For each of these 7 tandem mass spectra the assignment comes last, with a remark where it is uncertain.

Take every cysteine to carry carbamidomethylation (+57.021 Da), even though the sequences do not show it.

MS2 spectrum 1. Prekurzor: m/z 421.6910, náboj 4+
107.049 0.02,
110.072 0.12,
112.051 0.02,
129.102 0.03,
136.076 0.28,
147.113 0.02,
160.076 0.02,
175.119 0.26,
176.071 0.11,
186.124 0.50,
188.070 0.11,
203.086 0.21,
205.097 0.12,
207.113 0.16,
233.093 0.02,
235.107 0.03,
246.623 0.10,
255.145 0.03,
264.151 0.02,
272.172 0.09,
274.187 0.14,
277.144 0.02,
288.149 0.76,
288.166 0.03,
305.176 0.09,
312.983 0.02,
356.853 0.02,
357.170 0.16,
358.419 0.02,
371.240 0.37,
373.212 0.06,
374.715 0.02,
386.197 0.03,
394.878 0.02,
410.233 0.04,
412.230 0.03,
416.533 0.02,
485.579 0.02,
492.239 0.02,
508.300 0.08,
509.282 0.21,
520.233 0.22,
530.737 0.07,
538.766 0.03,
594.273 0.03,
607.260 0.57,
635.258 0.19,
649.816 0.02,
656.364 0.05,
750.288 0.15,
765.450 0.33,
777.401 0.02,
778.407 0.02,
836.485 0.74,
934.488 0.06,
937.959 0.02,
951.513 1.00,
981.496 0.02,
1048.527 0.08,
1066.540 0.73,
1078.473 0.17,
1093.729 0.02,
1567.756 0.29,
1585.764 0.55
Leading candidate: RMS(ph)YDDATRHPVR
Probability correct: 0.99
Observed mass: 1682.735 Da
Order not fixed by the main ion series: R1-M2, S3-Y4, T8-R9
Ion assignments: y(8) = 951.513, b(2) = 288.149, y(7) = 836.485, y(9) = 1066.540, y(3)^2 = 186.124, y(3) = 371.240, y(6) = 765.450, imm(Y) = 136.076, y(1) = 175.119, b(4)-H3PO4 = 520.233, b(5)-H3PO4 = 635.258, b(9)-H3PO4 = 1078.473, b(3)-H3PO4 = 357.170, b(6)-H3PO4 = 750.288, y(2) = 274.187, imm(H) = 110.072, y(4) = 508.300, y(9)-H2O = 1048.527, y(8)-NH3 = 934.488, y(7)-NH3^2 = 410.233, y(11)-H3PO4^2 = 649.816, y(6)-NH3^2 = 374.715

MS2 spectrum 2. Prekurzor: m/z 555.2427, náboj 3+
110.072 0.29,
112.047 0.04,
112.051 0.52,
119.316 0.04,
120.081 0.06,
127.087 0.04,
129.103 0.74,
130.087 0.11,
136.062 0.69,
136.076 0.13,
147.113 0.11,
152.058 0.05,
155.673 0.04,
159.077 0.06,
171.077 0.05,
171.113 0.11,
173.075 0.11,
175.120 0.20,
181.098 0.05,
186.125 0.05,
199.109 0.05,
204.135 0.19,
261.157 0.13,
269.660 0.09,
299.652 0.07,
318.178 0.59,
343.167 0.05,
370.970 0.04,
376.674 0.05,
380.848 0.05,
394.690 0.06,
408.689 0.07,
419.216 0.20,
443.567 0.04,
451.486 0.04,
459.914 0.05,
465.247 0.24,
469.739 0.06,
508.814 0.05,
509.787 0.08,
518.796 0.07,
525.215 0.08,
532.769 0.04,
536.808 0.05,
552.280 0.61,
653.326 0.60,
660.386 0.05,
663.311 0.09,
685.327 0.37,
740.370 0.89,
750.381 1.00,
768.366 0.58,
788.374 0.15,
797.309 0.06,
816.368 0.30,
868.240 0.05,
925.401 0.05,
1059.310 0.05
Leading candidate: S(ph)DRKESMPTSFGGGK
Probability correct: 0.75
Competing matches: SDRKES(ph)MPTSFGGGK, 0.25
Source protein: C2 domain-containing protein (A0A913XBU8)
Protein positions: 178-192
Protein's organism: Exaiptasia diaphana
Observed mass: 1662.706 Da
Ion assignments (best match): y(8) = 750.381, y(1)-H2O = 129.103, y(6) = 552.280, y(7) = 653.326, y(4) = 318.178, b(6)-H3PO4 = 685.327, b(7)-H3PO4 = 816.368, y(5) = 465.247, y(2) = 204.135, y(3) = 261.157, y(1) = 147.113, int(PT-CO) = 171.113, y(1)-NH3 = 130.087, b(7)-H3PO4^2 = 408.689, b(5)-H3PO4^2 = 299.652, imm(F) = 120.081, b(6)-H3PO4^2 = 343.167, y(2)-H2O = 186.125, int(PT-H2O) = 181.098, int(PT) = 199.109

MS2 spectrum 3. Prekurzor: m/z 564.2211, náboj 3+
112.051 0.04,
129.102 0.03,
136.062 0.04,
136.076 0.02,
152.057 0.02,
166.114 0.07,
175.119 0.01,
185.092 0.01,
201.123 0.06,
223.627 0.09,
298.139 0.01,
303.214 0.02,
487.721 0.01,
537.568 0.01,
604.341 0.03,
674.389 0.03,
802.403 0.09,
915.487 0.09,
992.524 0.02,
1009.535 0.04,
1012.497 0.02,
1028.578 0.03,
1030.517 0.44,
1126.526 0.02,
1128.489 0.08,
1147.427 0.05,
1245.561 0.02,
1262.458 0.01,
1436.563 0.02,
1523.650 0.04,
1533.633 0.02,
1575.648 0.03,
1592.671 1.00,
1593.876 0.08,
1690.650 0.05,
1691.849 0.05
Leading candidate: S(ph)YDRDSYYDDRR
Probability correct: 0.90
Source protein: Uncharacterized protein (A0A913XSK5)
Protein positions: 321-332
Protein's organism: Exaiptasia diaphana
Observed mass: 1689.641 Da
Order not fixed by the main ion series: Y2-D3, R4-D5, S6-D9
Ion assignments: y(3)^2 = 223.627, y(2)^2 = 166.114, b(9)-H3PO4 = 1147.427, prec = 1690.650, y(11) = 1523.650, imm(Y) = 136.076, y(9) = 1245.561, y(1) = 175.119, y(7)^2 = 487.721, b(10)-H3PO4 = 1262.458

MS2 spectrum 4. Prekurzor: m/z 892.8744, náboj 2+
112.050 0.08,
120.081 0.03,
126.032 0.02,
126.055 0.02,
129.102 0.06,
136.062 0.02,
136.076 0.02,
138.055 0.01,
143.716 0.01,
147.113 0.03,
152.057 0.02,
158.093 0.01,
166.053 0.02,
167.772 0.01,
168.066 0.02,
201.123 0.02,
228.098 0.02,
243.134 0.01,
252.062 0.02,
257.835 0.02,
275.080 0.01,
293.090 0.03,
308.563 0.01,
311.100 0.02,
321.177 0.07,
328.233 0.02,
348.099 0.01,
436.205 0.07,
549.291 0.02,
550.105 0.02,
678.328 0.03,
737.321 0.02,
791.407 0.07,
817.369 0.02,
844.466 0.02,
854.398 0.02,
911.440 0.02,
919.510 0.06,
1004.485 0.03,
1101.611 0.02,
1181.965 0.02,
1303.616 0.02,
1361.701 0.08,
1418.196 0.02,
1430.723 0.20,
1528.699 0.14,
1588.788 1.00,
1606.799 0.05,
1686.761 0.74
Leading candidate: SAS(ph)EMS(ph)IKLEIDSSK
Probability correct: 0.70
Competing matches: S(ph)ASEMS(ph)IKLEIDSSK, 0.25
Source protein: Long-chain-fatty-acid--CoA ligase (A0A913XAR1)
Protein positions: 657-671
Protein's organism: Exaiptasia diaphana
Observed mass: 1783.734 Da
Ion assignments (best match): y(13)-H3PO4 = 1528.699, y(12)-H3PO4 = 1361.701, y(3) = 321.177, y(4) = 436.205, y(8) = 919.510, y(1)-H2O = 129.102, y(6) = 678.328, y(1) = 147.113, b(3)-H3PO4 = 228.098, y(10)-H3PO4 = 1101.611, y(5) = 549.291

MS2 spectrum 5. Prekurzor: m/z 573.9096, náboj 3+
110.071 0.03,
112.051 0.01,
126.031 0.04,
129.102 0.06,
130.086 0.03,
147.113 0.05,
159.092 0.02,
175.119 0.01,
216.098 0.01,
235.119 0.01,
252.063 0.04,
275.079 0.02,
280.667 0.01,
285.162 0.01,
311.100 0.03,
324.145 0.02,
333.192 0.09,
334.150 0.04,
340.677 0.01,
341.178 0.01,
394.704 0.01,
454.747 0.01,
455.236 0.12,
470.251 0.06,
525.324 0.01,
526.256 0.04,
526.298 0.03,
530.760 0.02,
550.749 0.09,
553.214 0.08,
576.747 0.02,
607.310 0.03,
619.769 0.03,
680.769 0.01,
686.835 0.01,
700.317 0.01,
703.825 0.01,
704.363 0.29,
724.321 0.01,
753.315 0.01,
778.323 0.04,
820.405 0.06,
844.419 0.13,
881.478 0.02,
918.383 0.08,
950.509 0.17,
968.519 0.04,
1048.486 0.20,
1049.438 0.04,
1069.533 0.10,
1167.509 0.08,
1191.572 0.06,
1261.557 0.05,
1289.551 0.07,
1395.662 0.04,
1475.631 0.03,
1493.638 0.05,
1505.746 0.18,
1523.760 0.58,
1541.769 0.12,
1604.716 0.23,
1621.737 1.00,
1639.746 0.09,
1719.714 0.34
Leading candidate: SQRT(ph)PQGT(ph)PHHWK
Probability correct: 0.95
Source protein: RNA polymerase II subunit A C-terminal domain phosphatase (A0A913XPJ3)
Protein positions: 715-727
Protein's organism: Exaiptasia diaphana
Observed mass: 1718.707 Da
Order not fixed by the main ion series: S1-Q2, R3-T4, P5-Q6, G7-T8
Ion assignments: prec = 1719.714, y(5) = 704.363, y(7)-H3PO4 = 844.419, b(4)-H3PO4 = 455.236, y(9)-H3PO4 = 1069.533, y(2) = 333.192, b(8)-H3PO4 = 918.383, y(9) = 1167.509, b(4) = 553.214, b(11)-H3PO4 = 1289.551, y(1)-H2O = 129.102, y(3) = 470.251, y(1) = 147.113, b(6) = 778.323, imm(H) = 110.071, y(4) = 607.310, y(1)-NH3 = 130.086, b(12)-H3PO4 = 1475.631, imm(W) = 159.092, b(10)-H3PO4^2 = 576.747, b(2) = 216.098, b(6)-H3PO4^2 = 340.677, y(11)-H3PO4^2 = 703.825

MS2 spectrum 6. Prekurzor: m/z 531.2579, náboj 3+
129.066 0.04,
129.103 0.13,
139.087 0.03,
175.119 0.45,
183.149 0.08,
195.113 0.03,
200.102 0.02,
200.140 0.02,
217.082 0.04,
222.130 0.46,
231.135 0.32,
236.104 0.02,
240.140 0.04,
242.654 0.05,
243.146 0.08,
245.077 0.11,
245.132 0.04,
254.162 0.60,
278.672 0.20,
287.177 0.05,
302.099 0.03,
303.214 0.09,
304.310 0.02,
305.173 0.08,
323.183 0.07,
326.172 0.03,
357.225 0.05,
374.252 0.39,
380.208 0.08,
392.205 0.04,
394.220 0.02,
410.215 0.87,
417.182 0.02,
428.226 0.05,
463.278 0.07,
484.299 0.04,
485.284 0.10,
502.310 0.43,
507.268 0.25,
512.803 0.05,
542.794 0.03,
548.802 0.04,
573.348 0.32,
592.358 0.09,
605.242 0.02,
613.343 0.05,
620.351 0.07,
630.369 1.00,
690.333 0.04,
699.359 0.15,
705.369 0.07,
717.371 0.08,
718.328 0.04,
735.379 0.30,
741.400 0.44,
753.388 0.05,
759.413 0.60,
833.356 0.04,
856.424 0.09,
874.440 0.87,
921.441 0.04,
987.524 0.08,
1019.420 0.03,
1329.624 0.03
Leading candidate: RPS(ph)SPLDEGAQAKR
Probability correct: 0.55
Competing matches: RPSS(ph)PLDEGAQAKR, 0.45
Source protein: Poly(A) polymerase (A0A913XB78)
Protein positions: 612-625
Protein's organism: Exaiptasia diaphana
Observed mass: 1590.752 Da
Ion assignments (best match): y(6) = 630.369, y(8) = 874.440, b(4)-H3PO4 = 410.215, y(7) = 759.413, b(2) = 254.162, y(1) = 175.119, y(7)-H2O = 741.400, y(4) = 502.310, y(3) = 374.252, y(5) = 573.348, b(7)-H3PO4 = 735.379, b(5)-H3PO4 = 507.268, int(DE) = 245.077, y(4)-NH3 = 485.284, y(2) = 303.214, y(8)-H2O = 856.424, y(4)-NH3^2 = 243.146, y(9) = 987.524, y(7)^2 = 380.208, b(6)-H3PO4 = 620.351, b(3)-H3PO4 = 323.183, y(3)-NH3 = 357.225, y(5)^2 = 287.177, y(6)-NH3 = 613.343, y(4)-H2O = 484.299, a(6) = 690.333, b(6) = 718.328, b(7) = 833.356, b(9)-H3PO4 = 921.441, int(GA) = 129.066, int(DE-CO) = 217.082, y(10)^2 = 542.794, b(9) = 1019.420, int(DEG) = 302.099, int(PLD) = 326.172, int(AQ) = 200.102, int(AK) = 200.140, b(7)^2 = 417.182, b(5) = 605.242

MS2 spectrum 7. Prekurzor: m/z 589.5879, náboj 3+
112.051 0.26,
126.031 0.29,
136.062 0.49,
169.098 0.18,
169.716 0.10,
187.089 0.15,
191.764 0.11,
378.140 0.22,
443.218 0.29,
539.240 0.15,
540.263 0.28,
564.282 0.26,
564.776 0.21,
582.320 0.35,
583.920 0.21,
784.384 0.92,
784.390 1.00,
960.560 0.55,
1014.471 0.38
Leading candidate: QNS(ph)TEIETPFNHNR
Probability correct: 0.65
Competing matches: QNST(ph)EIETPFNHNR, 0.20
Observed mass: 1765.742 Da
Ion assignments (best match): y(6) = 784.384, y(8) = 1014.471, y(7)^2 = 443.218, y(4) = 540.263, y(9)^2 = 564.282

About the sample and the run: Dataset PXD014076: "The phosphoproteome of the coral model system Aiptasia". Organism: Exaiptasia diaphana. Phosphoproteomics of the sea anemone Aiptasia comparing aposymbiotic (symbiont-free) and symbiotic anemones. The digestion used trypsin. Peaks come from MaxQuant's processed lists, in which most multiply charged fragments are given as 1+.